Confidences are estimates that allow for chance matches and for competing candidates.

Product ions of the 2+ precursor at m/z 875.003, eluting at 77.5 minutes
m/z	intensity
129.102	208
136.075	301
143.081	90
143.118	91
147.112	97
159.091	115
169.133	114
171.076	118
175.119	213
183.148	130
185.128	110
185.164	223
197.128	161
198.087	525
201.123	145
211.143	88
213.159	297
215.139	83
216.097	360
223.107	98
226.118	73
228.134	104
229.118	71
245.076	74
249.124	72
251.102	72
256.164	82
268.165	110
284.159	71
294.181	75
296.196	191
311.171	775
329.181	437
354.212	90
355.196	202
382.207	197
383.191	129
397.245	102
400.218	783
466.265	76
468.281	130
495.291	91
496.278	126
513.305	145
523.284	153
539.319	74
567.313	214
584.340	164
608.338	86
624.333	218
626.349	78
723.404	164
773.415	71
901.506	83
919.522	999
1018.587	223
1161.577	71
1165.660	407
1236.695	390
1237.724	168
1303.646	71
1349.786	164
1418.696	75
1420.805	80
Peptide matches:
1. [Carbamidomethyl]-GTLALAFVPVVTGTAFK 55%
2. none of these 45%
Observed mass: 1747.991 Da
Explained peaks: 147.11 = y(1) | 294.18 = y(2) | 466.27 = y(4) | 523.28 = y(5) | 624.33 = y(6) | 723.40 = y(7) | 919.52 = y(9) | 1018.59 = y(10) | 1165.66 = y(11) | 1236.70 = y(12) | 1349.79 = y(13) | 1420.81 = y(14) | 216.10 = b(2) | 329.18 = b(3) | 400.22 = b(4) | 513.31 = b(5) | 584.34 = b(6) | 129.10 = y(1)-H2O | 901.51 = y(9)-H2O | 198.09 = b(2)-H2O | 311.17 = b(3)-H2O | 382.21 = b(4)-H2O | 495.29 = b(5)-H2O | 169.13 = int(VP-CO) | 185.13 = int(LA) | 197.13 = int(VP) | 201.12 = int(VT) | 215.14 = int(TL) | 256.16 = int(ALA) | 296.20 = int(VPV) | 397.25 = int(PVVT)

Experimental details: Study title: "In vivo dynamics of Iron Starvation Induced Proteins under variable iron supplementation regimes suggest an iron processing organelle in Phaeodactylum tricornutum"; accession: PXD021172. The biological source of the sample is Phaeodactylum tricornutum. Sample conditions: material: cells. Protein cleavage by trypsin. The mass spectrometer used for acquisition was Q Exactive Plus.